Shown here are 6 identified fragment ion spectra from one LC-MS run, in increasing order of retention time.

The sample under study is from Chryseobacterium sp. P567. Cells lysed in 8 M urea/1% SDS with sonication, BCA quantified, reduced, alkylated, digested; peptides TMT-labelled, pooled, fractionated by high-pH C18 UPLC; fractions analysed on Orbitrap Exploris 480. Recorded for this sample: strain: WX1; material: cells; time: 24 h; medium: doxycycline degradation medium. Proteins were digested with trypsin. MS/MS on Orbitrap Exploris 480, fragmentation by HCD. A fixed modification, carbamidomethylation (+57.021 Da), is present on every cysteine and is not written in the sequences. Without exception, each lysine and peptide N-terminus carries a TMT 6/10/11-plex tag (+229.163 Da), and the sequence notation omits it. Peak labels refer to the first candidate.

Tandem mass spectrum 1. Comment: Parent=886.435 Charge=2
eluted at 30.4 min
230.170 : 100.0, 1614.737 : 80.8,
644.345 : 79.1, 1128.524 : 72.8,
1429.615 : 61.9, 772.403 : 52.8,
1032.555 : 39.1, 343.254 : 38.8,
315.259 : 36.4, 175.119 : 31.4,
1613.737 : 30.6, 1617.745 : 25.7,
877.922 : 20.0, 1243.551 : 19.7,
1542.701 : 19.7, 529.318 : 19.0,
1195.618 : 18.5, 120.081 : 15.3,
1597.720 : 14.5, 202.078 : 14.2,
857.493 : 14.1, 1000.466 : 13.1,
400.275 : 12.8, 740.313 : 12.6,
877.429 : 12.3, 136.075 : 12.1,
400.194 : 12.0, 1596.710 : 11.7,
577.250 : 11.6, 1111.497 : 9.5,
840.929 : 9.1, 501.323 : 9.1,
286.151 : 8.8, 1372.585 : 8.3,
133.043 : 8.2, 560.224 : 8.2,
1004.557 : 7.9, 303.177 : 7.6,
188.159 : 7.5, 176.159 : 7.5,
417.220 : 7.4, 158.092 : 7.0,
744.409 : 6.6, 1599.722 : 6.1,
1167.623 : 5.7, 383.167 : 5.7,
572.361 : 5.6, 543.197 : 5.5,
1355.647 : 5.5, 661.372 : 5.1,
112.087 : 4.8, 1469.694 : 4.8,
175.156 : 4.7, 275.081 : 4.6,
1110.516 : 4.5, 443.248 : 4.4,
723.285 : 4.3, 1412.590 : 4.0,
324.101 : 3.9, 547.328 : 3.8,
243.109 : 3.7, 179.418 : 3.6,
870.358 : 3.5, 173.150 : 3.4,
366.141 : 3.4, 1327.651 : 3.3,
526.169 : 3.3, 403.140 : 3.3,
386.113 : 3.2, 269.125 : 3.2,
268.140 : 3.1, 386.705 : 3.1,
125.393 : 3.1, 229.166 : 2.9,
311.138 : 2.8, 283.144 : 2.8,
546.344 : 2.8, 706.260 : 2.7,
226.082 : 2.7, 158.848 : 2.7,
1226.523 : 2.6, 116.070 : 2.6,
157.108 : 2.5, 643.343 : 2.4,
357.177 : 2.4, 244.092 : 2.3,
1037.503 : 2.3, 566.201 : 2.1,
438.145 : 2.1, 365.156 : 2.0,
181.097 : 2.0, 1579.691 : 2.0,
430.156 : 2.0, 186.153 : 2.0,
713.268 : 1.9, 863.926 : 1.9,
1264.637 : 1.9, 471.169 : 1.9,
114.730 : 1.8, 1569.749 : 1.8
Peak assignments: cleaved tag at 230.170; b4+ at 644.345; y8+ at 1128.524; y11+ at 1429.615; b5+ at 772.403; b7+ at 1032.555; b1+ at 343.254; a1+ at 315.259; y1+ at 175.119; parent-NH3++ at 877.922; y9+ at 1243.551; b3+ at 529.318; b8+ at 1195.618; imm. F at 120.081; y7+ at 1000.466; b2+ at 400.275; y5+ at 740.313; parent-H2O++ at 877.429; imm. Y at 136.075; y3-NH3+ at 400.194; y4+ at 577.250; y8-NH3+ at 1111.497; a3+ at 501.323; y2-NH3+ at 286.151; y10+ at 1372.585; imm. C(cam) at 133.043; y4-NH3+ at 560.224; a7+ at 1004.557; y2+ at 303.177; y3+ at 417.220; y1-NH3+ at 158.092; a5+ at 744.409; a8+ at 1167.623; b9+ at 1355.647; imm. R-NH3 at 112.087; b10+ at 1469.694; internal-CN at 275.081; y5-NH3+ at 723.285; y11-NH3+ at 1412.590; internal-YC at 324.101; internal-NQ at 243.109; y6-NH3+ at 870.358; a9+ at 1327.651; internal-CNQ at 403.140; internal-FY at 311.138; internal-FY-CO at 283.144; y9-NH3+ at 1226.523; y1-H2O+ at 157.108; internal-DQI at 357.177; internal-DQ at 244.092; internal-YCNQ at 566.201; internal-YCN at 438.145; internal-GEDQ at 430.156; internal-FYC at 471.169
Match: IGEDQIFYCNQR (99%)

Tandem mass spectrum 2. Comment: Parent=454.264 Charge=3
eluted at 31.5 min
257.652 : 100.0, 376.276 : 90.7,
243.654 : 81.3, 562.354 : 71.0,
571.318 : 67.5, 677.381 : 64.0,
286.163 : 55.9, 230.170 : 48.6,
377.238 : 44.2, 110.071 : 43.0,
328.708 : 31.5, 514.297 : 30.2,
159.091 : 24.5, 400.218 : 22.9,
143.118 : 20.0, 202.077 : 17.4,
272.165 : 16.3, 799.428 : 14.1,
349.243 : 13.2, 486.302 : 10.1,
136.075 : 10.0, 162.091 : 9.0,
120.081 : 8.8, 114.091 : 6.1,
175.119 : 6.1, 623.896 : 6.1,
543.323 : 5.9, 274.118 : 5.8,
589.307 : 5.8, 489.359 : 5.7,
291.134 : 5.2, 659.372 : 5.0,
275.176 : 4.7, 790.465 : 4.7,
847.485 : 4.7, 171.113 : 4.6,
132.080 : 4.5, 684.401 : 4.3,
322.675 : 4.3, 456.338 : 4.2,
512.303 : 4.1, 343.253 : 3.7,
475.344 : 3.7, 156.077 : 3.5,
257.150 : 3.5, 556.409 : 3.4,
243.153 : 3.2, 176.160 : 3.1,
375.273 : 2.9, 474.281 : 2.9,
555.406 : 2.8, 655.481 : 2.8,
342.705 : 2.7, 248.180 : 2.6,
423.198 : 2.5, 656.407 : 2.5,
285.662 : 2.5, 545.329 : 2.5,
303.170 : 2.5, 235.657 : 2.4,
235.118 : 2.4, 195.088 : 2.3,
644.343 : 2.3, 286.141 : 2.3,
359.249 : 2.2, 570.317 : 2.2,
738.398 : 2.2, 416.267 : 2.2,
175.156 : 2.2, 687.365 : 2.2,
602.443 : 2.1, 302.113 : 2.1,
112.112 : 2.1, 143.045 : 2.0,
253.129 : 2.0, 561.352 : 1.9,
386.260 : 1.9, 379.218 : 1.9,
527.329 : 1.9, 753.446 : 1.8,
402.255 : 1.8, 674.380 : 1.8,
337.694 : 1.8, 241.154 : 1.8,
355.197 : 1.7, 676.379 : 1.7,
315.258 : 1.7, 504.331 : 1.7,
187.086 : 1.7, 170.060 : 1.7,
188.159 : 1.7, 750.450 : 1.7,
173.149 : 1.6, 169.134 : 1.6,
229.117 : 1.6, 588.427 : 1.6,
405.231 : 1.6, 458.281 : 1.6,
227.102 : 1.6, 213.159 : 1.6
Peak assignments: b2++ at 257.652; y1+ at 376.276; y2+ at 562.354; b3+ at 571.318; y3+ at 677.381; b3++ at 286.163; cleaved tag at 230.170; b1+ at 377.238; imm. H at 110.071; b2+ at 514.297; imm. W at 159.091; b5++ at 400.218; internal-GI-CO at 143.118; b5+ at 799.428; a1+ at 349.243; a2+ at 486.302; imm. F at 120.081; a3+ at 543.323; internal-DW-CO at 274.118; y3-H2O+ at 659.372; y4+ at 790.465; y5+ at 847.485; internal-GI at 171.113; b4+ at 684.401; b4++ at 342.705; internal-HGID at 423.198; a4+ at 656.407; y2-NH3+ at 545.329; internal-HG at 195.088; internal-GID at 286.141; y1-NH3+ at 359.249; internal-DW at 302.113; internal-ID at 229.117
Match: FHGIDWK (99%)

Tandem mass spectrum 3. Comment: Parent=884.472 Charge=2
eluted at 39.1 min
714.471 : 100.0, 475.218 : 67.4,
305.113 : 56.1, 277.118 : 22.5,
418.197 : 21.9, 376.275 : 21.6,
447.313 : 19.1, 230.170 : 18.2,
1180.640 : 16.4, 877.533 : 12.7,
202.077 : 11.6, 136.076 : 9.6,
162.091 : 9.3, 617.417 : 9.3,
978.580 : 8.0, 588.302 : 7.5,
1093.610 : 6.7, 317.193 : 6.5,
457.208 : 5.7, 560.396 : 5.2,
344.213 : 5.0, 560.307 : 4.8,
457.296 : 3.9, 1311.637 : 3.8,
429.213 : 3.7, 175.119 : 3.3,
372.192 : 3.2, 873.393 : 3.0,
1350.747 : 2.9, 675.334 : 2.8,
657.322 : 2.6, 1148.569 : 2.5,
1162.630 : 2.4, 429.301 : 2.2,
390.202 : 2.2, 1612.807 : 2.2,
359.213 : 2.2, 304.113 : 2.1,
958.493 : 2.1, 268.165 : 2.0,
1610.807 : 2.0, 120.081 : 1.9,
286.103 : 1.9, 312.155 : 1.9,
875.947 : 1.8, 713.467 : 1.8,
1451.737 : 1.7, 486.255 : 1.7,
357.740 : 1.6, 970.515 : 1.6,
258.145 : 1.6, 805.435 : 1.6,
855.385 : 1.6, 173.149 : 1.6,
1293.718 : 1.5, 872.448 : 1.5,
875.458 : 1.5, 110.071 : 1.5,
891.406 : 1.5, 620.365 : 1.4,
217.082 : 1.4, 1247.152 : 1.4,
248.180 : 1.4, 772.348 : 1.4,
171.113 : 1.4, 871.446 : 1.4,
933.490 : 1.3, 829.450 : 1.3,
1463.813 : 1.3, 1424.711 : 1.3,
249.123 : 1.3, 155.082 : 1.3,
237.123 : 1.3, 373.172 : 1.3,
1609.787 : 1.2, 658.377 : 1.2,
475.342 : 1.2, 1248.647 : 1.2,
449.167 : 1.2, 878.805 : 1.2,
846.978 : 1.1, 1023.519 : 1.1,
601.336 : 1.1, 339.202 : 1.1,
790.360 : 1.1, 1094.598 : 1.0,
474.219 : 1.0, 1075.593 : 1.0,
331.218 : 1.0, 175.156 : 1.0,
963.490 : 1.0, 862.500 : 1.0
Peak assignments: cleaved tag at 230.170; imm. Y at 136.076; y3+ at 317.193; b1+ at 344.213; b2+ at 457.296; y12+ at 1311.637; y1+ at 175.119; y11+ at 1148.569; a2+ at 429.301; parent-NH3++ at 875.947; b11+ at 1451.737; b5+ at 805.435; parent-H2O++ at 875.458; b3+ at 620.365; y13+ at 1424.711; y6+ at 658.377; b7+ at 1023.519; y9+ at 963.490
Match: NIYGQMSSLIDAAR (90%)

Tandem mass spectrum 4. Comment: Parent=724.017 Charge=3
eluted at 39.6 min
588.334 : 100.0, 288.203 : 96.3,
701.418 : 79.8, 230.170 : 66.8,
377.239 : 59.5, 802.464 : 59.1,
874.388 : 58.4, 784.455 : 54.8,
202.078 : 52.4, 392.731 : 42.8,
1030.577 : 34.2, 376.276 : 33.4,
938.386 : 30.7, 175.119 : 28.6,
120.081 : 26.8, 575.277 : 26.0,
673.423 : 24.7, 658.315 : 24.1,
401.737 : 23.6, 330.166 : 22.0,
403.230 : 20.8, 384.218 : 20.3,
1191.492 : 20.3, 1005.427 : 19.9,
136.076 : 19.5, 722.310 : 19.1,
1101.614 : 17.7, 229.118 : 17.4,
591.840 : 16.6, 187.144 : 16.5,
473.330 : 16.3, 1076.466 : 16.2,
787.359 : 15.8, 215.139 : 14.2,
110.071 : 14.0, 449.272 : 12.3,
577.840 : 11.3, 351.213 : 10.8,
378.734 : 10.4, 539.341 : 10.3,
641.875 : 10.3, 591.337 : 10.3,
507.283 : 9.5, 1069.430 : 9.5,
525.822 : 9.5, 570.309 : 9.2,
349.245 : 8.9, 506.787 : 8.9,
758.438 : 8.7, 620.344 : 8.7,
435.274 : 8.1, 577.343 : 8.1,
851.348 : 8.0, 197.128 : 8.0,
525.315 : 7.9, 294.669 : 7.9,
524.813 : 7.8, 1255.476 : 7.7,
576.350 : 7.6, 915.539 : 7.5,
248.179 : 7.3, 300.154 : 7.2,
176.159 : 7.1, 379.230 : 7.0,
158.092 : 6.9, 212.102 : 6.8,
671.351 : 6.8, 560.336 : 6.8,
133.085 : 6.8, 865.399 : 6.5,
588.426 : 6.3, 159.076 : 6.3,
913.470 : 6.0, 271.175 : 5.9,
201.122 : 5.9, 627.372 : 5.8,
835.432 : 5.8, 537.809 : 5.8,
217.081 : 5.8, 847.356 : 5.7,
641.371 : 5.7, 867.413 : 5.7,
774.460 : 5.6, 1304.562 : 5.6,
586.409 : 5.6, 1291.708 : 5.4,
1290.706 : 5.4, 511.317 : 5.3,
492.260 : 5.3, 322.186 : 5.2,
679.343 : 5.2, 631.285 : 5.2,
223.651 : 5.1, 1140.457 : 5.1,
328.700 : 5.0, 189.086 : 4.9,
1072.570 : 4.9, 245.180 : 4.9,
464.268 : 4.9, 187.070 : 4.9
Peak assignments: b3+ at 588.334; y2+ at 288.203; b4+ at 701.418; cleaved tag at 230.170; b1+ at 377.239; b5+ at 802.464; y8-CH4SO+ at 874.388; b5-H2O+ at 784.455; b7+ at 1030.577; y8+ at 938.386; y1+ at 175.119; imm. F at 120.081; y5+ at 575.277; a4+ at 673.423; y6-CH4SO+ at 658.315; internal-TID at 330.166; y3+ at 403.230; y11-CH4SO+ at 1191.492; y9-CH4SO+ at 1005.427; y6+ at 722.310; b8+ at 1101.614; internal-ID at 229.118; internal-LT-CO at 187.144; y10-CH4SO+ at 1076.466; y7-CH4SO+ at 787.359; internal-LT at 215.139; y9+ at 1069.430; a1+ at 349.245; y7+ at 851.348; internal-LT-H2O at 197.128; internal-IDA at 300.154; y1-NH3+ at 158.092; internal-PN at 212.102; a3+ at 560.336; internal-DA-CO at 159.076; y2-NH3+ at 271.175; internal-ID-CO at 201.122; internal-SE at 217.081; y10+ at 1140.457; internal-SE-CO at 189.086; internal-DA at 187.070
Match: FPNLTIDAMSEM[+15.9949]GDDLR (99%)

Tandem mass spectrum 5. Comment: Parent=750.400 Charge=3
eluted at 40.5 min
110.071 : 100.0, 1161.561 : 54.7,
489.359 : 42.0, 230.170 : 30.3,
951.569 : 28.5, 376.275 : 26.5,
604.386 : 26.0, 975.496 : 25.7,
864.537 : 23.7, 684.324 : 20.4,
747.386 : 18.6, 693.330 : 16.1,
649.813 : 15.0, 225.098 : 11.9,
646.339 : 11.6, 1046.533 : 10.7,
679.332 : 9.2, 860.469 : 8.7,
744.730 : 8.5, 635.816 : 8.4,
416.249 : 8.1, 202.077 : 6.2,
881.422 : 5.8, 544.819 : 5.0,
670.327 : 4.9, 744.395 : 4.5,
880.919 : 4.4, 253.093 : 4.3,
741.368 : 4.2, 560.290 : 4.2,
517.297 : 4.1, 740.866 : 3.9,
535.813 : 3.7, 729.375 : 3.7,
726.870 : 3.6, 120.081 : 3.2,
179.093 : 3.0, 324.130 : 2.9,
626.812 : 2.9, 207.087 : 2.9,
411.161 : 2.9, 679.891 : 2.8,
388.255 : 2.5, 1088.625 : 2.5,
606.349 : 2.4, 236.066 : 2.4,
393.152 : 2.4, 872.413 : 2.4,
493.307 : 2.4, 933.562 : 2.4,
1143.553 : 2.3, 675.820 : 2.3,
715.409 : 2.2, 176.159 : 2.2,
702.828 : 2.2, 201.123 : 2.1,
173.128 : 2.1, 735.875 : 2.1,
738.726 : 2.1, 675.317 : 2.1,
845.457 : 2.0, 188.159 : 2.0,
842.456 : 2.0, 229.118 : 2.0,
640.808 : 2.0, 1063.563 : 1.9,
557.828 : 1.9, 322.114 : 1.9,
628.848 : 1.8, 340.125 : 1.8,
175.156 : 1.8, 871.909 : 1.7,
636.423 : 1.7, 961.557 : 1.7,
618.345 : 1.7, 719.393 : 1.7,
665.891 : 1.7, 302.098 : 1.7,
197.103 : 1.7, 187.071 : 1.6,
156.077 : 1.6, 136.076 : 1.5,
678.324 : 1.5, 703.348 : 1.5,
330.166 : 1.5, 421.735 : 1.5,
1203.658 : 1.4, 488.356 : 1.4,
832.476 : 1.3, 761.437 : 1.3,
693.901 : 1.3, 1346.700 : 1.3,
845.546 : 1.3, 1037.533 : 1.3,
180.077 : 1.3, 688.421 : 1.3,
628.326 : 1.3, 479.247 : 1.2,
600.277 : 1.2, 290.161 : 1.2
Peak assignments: imm. H at 110.071; b8+ at 1161.561; y2+ at 489.359; cleaved tag at 230.170; y6+ at 951.569; y1+ at 376.275; y3+ at 604.386; b6+ at 975.496; y5+ at 864.537; b10-H2O++ at 684.324; b4+ at 747.386; b10++ at 693.330; b9++ at 649.813; internal-HS at 225.098; b3+ at 646.339; b7+ at 1046.533; b5+ at 860.469; parent-NH3+++ at 744.730; b1+ at 416.249; b13++ M+1 at 881.422; y7++ at 544.819; parent-H2O+++ at 744.395; b13++ at 880.919; internal-DH at 253.093; b11-H2O++ M+1 at 741.368; b2+ at 517.297; b11-H2O++ at 740.866; y7-H2O++ at 535.813; b4-H2O+ at 729.375; imm. F at 120.081; internal-ADH at 324.130; internal-HS-H2O at 207.087; internal-ADHS at 411.161; a1+ at 388.255; y7+ at 1088.625; b13-H2O++ M+1 at 872.413; y6-H2O+ at 933.562; b8-H2O+ at 1143.553; internal-SL at 201.123; internal-SL-CO at 173.128; b5-H2O+ at 842.456; internal-ID at 229.118; b9-H2O++ at 640.808; internal-DHS-H2O at 322.114; y9-H2O++ at 628.848; internal-DHS at 340.125; b13-H2O++ at 871.909; a3+ at 618.345; a4+ at 719.393; internal-DAD at 302.098; internal-HS-CO at 197.103; internal-DA at 187.071; internal-TID at 330.166; y8+ at 1203.658; a5+ at 832.476; b3-H2O+ at 628.326
Match: WTETIDADHSLFDLK (99%)

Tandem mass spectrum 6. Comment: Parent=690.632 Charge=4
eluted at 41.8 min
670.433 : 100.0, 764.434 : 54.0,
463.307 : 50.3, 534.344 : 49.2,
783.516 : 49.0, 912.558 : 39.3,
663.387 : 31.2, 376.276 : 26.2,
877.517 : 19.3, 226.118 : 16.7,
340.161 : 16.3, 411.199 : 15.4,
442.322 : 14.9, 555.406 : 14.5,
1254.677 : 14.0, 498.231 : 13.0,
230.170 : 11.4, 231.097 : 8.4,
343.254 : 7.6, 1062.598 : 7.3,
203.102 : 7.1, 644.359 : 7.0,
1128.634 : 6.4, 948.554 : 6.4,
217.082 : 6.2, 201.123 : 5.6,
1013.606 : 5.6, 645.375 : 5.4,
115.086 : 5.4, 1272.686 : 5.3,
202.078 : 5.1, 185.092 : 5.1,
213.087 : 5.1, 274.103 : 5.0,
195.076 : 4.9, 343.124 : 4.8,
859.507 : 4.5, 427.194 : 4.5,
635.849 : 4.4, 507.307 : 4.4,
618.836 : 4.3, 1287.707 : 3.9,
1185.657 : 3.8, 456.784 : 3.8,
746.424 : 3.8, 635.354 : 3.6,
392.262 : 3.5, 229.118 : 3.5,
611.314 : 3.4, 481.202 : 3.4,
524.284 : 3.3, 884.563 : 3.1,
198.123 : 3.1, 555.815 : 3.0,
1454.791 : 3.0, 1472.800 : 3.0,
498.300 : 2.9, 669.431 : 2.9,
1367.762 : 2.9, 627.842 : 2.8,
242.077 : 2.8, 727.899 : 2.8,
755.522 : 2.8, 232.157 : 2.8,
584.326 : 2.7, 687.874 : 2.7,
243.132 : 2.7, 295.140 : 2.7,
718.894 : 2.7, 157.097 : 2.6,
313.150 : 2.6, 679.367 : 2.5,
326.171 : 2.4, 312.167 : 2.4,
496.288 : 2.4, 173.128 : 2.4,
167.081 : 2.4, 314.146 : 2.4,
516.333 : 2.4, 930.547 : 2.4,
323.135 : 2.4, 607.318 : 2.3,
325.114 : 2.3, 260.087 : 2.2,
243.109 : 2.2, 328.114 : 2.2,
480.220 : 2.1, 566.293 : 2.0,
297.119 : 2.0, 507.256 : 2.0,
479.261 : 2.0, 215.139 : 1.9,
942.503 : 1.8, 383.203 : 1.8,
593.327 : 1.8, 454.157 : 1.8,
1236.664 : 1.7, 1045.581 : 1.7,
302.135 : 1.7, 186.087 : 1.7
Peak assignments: b4+ at 670.433; y5+ at 764.434; y2+ at 463.307; y3+ at 534.344; b5+ at 783.516; b6+ at 912.558; y4+ at 663.387; y1+ at 376.276; y6+ at 877.517; internal-PQ at 226.118; internal-PQN at 340.161; internal-PQNA at 411.199; b2+ at 442.322; b3+ at 555.406; b10-H2O+ at 1254.677; cleaved tag at 230.170; internal-ET at 231.097; b1+ at 343.254; y8+ at 1062.598; internal-ET-CO at 203.102; y10++ at 644.359; b8+ at 1128.634; y7+ at 948.554; internal-TD at 217.082; internal-SI at 201.123; b7+ at 1013.606; y4-H2O+ at 645.375; b10+ at 1272.686; internal-SP at 185.092; internal-ET-H2O at 213.087; internal-TDG at 274.103; y6-H2O+ at 859.507; internal-SPQN at 427.194; y10-NH3++ at 635.849; y10+ at 1287.707; b9+ at 1185.657; y5-H2O+ at 746.424; y10-H2O++ at 635.354; internal-LD at 229.118; internal-PQNAL at 524.284; a6+ at 884.563; internal-PQ-CO at 198.123; b12-H2O+ at 1454.791; b12+ at 1472.800; b11-H2O+ at 1367.762; internal-DGS-H2O at 242.077; a5+ at 755.522; y2++ at 232.157; y11++ at 687.874; internal-IE at 243.132; internal-SPQ-H2O at 295.140; internal-SP-CO at 157.097; internal-SPQ at 313.150; y11-NH3++ at 679.367; internal-SI-CO at 173.128; internal-SP-H2O at 167.081; internal-QNA at 314.146; y3-H2O+ at 516.333; y7-H2O+ at 930.547; internal-DGS at 260.087; internal-QN at 243.109; internal-LT at 215.139; y8-NH3+ at 1045.581; internal-TEA at 302.135; internal-NA at 186.087
Match: LVLDIETDGSISPQNALTEASK (99%)